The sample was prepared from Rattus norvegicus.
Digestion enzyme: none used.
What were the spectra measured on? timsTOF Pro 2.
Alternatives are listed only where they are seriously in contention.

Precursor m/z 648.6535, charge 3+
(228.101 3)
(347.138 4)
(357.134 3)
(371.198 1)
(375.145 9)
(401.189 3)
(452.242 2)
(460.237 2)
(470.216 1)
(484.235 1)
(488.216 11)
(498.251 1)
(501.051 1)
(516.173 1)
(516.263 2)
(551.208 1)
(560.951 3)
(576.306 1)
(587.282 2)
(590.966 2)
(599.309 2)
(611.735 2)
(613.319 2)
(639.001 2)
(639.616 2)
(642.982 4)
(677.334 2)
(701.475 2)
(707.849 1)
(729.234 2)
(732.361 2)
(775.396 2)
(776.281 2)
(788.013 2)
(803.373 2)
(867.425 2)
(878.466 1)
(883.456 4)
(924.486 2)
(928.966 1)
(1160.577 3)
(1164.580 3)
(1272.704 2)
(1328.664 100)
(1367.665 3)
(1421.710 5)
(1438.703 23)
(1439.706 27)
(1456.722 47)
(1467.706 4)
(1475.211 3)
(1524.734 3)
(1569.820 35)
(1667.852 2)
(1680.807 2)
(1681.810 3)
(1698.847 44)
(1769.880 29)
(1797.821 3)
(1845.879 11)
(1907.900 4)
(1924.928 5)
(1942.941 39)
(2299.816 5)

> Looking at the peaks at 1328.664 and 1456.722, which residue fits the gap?
That is a gap of 128.058, so it matches glutamine (Q) (residue mass 128.059).

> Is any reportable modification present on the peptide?
No reportable modification.

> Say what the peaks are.
452.24 is y7²⁺ | 1160.58 is y9 | 1328.66 is y11 | 1456.72 is y12 | 1569.82 is y13 | 1698.85 is y14 | 1769.88 is y15 | 928.97 is y16²⁺ | 375.15 is b4 | 1667.85 is b15 | 1438.70 is y12-H2O | 1439.71 is y12-NH3 | 1681.81 is y14-NH3 | 357.13 is b4-H2O | 470.22 is b5-H2O | 642.98 is precursor-NH3³⁺

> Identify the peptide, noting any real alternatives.
SSAEIQPAEQVRKDKEE
Probability: 99%
Also possible: none in contention